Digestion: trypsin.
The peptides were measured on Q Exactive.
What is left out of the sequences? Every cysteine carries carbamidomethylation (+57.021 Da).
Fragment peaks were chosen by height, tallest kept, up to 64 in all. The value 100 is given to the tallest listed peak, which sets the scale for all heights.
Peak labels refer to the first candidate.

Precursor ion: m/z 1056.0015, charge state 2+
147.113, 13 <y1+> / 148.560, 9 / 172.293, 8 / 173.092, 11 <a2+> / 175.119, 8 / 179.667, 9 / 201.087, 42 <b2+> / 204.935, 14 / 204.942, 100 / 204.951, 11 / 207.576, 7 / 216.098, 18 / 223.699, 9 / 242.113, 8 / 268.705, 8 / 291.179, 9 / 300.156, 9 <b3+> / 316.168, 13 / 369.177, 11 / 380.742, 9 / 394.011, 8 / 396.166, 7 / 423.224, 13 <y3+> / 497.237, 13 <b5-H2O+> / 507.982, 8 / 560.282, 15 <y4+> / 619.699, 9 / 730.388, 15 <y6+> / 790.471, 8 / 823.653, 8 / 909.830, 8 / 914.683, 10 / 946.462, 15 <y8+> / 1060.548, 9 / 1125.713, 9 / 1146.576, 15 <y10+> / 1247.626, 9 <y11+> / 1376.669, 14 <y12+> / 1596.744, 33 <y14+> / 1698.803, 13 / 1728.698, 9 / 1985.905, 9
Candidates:
* EAVNTGYETSLSEGLHFEK, 0.99
Theoretical neutral mass: 2109.9855 Da
Bonds covered: 11 of 18
Neutral mass: 2109.988 Da
Order not fixed by the main ion series: E1-A2, N4-T5, G6-Y7, S10-L11, S12-E13, G14-L15, F17-E18